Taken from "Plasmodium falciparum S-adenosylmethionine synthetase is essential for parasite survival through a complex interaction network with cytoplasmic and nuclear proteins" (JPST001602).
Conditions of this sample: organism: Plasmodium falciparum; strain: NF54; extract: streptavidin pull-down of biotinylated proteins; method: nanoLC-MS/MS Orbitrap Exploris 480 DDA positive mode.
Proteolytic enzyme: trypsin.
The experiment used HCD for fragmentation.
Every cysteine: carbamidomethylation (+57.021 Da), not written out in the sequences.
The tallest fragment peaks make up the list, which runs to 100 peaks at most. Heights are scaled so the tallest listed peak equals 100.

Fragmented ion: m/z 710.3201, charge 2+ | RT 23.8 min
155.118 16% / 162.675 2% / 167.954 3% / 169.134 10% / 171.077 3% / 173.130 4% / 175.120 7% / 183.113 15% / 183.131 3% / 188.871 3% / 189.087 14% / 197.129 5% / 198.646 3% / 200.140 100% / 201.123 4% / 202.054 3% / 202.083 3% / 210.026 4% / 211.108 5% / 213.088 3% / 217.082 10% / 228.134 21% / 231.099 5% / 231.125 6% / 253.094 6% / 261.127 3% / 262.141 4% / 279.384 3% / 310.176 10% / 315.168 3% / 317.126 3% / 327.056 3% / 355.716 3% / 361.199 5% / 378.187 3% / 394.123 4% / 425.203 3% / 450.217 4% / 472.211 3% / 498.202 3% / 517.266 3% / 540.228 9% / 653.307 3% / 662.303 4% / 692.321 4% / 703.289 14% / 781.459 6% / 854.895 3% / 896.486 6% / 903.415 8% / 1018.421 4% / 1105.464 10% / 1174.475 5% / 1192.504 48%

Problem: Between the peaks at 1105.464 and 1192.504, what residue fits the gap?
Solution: Peak-to-peak difference 87.040; matches serine (S), residue mass 87.032.

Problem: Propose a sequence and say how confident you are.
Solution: NISSDSLYDDYK (almost certain)

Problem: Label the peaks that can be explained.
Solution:
IS-CO internal: 173.130
IS-H2O internal: 183.113
a(2): 200.140
IS internal: 201.123
b(2)-NH3: 211.108
b(2): 228.134
y(2): 310.176
b(3): 315.168
YDD internal: 394.123
y(3): 425.203
y(4): 540.228
y(11)++: 653.307
y(5): 703.289
y(7): 903.415
y(8): 1018.421
y(9): 1105.464
y(10)-H2O: 1174.475
y(10): 1192.504

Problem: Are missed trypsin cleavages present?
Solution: No, none.